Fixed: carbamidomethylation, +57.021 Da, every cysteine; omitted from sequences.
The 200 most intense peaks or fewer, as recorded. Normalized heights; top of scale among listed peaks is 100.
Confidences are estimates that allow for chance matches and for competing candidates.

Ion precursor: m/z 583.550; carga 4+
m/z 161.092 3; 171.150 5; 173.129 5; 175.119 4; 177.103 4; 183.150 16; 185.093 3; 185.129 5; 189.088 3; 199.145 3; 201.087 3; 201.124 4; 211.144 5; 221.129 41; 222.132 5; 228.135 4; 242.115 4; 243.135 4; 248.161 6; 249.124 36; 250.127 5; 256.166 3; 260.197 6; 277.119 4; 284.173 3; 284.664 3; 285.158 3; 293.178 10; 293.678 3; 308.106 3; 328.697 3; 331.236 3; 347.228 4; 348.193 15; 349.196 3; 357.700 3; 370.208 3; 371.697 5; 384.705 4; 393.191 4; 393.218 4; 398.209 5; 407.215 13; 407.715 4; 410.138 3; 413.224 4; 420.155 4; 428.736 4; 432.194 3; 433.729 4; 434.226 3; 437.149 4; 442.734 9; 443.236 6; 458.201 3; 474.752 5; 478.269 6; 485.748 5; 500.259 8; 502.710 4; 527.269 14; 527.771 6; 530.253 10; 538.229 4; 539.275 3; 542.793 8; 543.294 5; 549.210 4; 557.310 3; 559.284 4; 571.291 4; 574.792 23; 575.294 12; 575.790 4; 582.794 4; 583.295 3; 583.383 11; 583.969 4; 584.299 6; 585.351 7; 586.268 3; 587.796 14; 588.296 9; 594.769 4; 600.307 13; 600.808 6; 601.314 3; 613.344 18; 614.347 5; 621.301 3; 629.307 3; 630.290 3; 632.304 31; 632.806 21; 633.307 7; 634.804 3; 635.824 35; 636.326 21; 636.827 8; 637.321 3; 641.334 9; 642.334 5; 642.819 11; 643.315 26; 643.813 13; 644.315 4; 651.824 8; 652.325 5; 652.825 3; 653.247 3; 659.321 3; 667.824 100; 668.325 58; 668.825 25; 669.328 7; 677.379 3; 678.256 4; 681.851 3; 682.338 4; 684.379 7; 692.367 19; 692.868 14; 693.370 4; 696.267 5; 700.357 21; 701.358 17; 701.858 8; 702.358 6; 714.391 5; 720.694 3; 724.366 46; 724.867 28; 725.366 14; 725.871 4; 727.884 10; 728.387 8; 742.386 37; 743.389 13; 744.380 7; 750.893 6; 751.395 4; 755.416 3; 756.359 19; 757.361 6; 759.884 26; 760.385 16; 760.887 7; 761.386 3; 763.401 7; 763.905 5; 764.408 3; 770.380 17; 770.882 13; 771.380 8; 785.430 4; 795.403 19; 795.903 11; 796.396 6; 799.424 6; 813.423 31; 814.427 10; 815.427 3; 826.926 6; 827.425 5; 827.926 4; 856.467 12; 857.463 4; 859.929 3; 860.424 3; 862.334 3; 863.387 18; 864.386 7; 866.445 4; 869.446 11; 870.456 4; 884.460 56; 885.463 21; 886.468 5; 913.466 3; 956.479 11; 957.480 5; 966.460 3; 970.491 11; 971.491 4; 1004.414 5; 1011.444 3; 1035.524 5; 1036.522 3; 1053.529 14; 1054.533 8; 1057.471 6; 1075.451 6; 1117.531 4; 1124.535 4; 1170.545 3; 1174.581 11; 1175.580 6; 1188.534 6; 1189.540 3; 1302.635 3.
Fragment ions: y2 260.20 | y3 331.24 | y4 478.27 | y8^2 474.75 | y9^2 539.28 | y10^2 574.79 | y11^2 632.30 | y12^2 667.82 | y13^2 724.37 | y14^2 759.88 | y15^2 795.40 | y16^2 859.93 | b4 413.22 | b5 500.26 | b6 613.34 | b7 742.39 | b7^2 371.70 | b8 813.42 | b8^2 407.22 | b9 884.46 | b9^2 442.73 | y10-CH4SO^2 542.79 | y11-CH4SO^2 600.31 | y12-CH4SO^2 635.82 | y13-CH4SO^2 692.37 | y14-CH4SO^2 727.88 | y15-CH4SO^2 763.40 | y16-CH4SO^2 827.93 | b8-H2O^2 398.21 | b9-H2O 866.45 | b9-H2O^2 433.73 | a6 585.35 | a7 714.39 | a8 785.43 | a9 856.47 | int SL-CO 173.13 | int AI 185.13 | int EA 201.09 | int SL 201.12 | int LE 243.14 | int AAI 256.17 | int QRAS 443.24 | b8^2 M+1 407.72 | y10-CH4SO^2 M+1 543.29 | y10^2 M+1 575.29 | y10^2 M+2 575.79 | y11-CH4SO^2 M+1 600.81 | y11-CH4SO^2 M+2 601.31 | b6 M+1 614.35 | y11^2 M+1 632.81 | y11^2 M+2 633.31 | y12-CH4SO^2 M+1 636.33 | y12-CH4SO^2 M+2 636.83 | y12^2 M+1 668.33 | y12^2 M+2 668.83 | y12^2 M+3 669.33 | y13-CH4SO^2 M+1 692.87 | y13-CH4SO^2 M+2 693.37 | y13^2 M+1 724.87 | y13^2 M+2 725.37 | y13^2 M+3 725.87 | y14-CH4SO^2 M+1 728.39 | b7 M+1 743.39 | y14^2 M+1 760.39 | y14^2 M+2 760.89 | y14^2 M+3 761.39 | y15-CH4SO^2 M+1 763.91 | y15-CH4SO^2 M+2 764.41 | y15^2 M+1 795.90 | b8 M+1 814.43 | b8 M+2 815.43 | a9 M+1 857.46 | y16^2 M+1 860.42 | b9 M+1 885.46 | b9 M+2 886.47
Proposed sequence: GQRASLEAAIADAEQRGEM[Oxidation]AIK 0.99
Calculated monoisotopic mass: 2330.1649 Da
Bonds covered: 14 of 21
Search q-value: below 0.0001
Taxon: Mus musculus
Order taken from the database: G1-A4, Q15-E18, I21-K22
Apparently also in the isolation window: TSACFEPSLDYMVTK, 3+, precursor 583.60. Ions: b2 189.09 | y2 248.16 | y3 347.23 | b4 420.16 | y5 641.33 | b6 696.27 | y6 756.36 | y7 869.45 | y8 956.48 | y9 1053.53

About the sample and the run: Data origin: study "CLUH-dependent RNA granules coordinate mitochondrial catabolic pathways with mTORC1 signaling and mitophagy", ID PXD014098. The sample is from Mus musculus. Proteins extracted in 4% SDS, acetone precipitated, reduced/alkylated, LysC/trypsin digested, SDB-RPS StageTip desalted; Easy nLC 1000 with 50 cm C18 column, 240 min gradient, Q Exactive Plus DDA top10 HCD; MaxQuant LFQ. Digestion: trypsin. For these spectra the fragmentation method was HCD.